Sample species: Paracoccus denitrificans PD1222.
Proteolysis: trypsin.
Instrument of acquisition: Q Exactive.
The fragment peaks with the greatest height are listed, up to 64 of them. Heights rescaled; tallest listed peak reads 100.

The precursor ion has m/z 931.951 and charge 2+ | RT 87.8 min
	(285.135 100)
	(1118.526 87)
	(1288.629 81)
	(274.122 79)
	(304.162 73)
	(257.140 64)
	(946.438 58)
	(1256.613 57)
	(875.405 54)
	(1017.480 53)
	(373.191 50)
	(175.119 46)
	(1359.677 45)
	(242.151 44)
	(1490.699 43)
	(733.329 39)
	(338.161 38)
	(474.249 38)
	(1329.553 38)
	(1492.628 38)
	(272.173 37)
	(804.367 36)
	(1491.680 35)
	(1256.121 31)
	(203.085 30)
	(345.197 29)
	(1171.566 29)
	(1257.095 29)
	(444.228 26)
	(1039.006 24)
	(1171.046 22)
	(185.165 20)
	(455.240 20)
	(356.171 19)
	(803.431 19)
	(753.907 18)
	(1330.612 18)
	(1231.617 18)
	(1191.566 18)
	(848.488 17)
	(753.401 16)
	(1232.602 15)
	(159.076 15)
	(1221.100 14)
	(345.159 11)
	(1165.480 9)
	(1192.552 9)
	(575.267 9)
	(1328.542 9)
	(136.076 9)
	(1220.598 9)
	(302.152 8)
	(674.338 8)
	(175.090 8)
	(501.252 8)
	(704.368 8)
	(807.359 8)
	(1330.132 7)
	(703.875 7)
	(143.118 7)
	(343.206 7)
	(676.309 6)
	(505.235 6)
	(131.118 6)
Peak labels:
ion	m/z
y1+ +R	175.119
y2+ +P	272.173
y3+ +A	343.206
y4+ +M	474.249
y6+ +SD	676.309
y7+ +G	733.329
y8+ +A	804.367
y9+ +A	875.405
y10+ +A	946.438
y11+ +A	1017.480
y12+ +T	1118.526
y13+ +L	1231.617
y14+ +G	1288.629
y15+ +A	1359.677
y16+ +M	1490.699
b2+ +MA	203.085
b3+ +A	274.122
b4+ +V	373.191
b6+ +MA	575.267
b15-H2O+	1256.613
a2+	175.090
a4+	345.197
int AAV	242.151
int AVM	302.152
Proposed peptide: MAAVMAGLTAAAAGSDMAPR (confident, 99%)
Modifications: none | Elemental formula: C76H131N23O25S3 | Matched intensity: 52% | Backbone bonds with an ion: 17 of 19 | From protein: ATP synthase gamma chain (atpG, A1B8N9) | Protein's organism: Paracoccus denitrificans